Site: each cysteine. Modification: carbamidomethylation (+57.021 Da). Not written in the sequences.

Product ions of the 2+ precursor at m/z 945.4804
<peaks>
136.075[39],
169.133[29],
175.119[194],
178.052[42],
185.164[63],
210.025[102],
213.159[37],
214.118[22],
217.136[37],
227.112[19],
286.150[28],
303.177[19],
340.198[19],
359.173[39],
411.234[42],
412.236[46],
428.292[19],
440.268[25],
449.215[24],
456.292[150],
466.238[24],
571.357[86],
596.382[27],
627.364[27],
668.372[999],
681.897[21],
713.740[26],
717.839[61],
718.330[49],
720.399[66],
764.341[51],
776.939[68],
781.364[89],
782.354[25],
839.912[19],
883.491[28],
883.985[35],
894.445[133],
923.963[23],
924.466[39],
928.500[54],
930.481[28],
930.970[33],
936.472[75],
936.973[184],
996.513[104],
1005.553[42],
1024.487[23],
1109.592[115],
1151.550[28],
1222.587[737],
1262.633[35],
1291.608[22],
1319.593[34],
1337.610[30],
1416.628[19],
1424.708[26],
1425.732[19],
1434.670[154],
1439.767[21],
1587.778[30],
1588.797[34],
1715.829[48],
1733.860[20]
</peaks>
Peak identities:
ion	m/z
Y immonium	136.075
y1	175.119
a2	185.164
b2	213.159
y2-NH3	286.150
y2	303.177
y3-NH3	449.215
b4	456.292
y3	466.238
b6	668.372
y12++	717.839
y6-NH3	764.341
y6	781.364
y7	894.445
prec-H2O++	936.472
prec-NH3++	936.973
b9	996.513
b10	1109.592
y9	1151.550
y10	1222.587
y11-H2O	1319.593
y11	1337.610
b13	1424.708
y12	1434.670
b14	1587.778
b15	1715.829
Leading candidate: VLSRPN(deam)AQELPSMYQR (high)
Calculated mass: 1888.9465 Da | Error: -0.2 ppm | Cleavages seen: 10 of 15 | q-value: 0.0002 | Observed mass: 1888.946 Da

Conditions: Species listed for the study: Homo sapiens and Mus musculus. The sample was digested using trypsin. MS used: Q Exactive.